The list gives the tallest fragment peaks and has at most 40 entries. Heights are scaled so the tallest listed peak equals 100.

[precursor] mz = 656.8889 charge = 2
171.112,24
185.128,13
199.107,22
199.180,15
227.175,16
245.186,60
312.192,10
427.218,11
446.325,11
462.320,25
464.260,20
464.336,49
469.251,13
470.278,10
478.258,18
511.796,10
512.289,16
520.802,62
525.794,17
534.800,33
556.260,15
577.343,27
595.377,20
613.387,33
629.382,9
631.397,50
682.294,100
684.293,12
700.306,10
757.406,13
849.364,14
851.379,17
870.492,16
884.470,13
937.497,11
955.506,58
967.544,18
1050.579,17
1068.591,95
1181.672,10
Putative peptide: TPLDEKSLALLL, very strong, 99%
Molecular formula: C60H105N13O19; Theoretical neutral mass: 1311.7650 Da; Mass error: -1.3 ppm; Share of listed intensity explained: 45%
Peak labels: 245.19 (y2); 199.11 (b2); 312.19 (b3); 427.22 (b4); 556.26 (b5); 884.47 (b8); 955.51 (b9); 478.26 (b9++); 1068.59 (b10); 534.80 (b10++); 1181.67 (b11); 227.18 (y2-H2O); 937.50 (b9-H2O); 469.25 (b9-H2O++); 1050.58 (b10-H2O); 525.79 (b10-H2O++); 171.11 (a2); 185.13 (int LA)

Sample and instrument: Origin (species): Homo sapiens. W6/32 immunoprecipitation of MHC class I from CHAPS lysates, TFA elution, split onto C18 Sep-Pak with 5/20/35/50% ACN or sequential elution, C18 desalting; nanoLC (EASY-nLC 1200, C18-AQ, 44 min) on Orbitrap Exploris 480 / Q Exactive, DDA. Sample conditions: strain: LP-1; material: cell line MHC class I immunopeptides; extract: sequential acetonitrile elution (mix). Digestion: none; peptides measured without protease treatment. The data were collected using HCD fragmentation.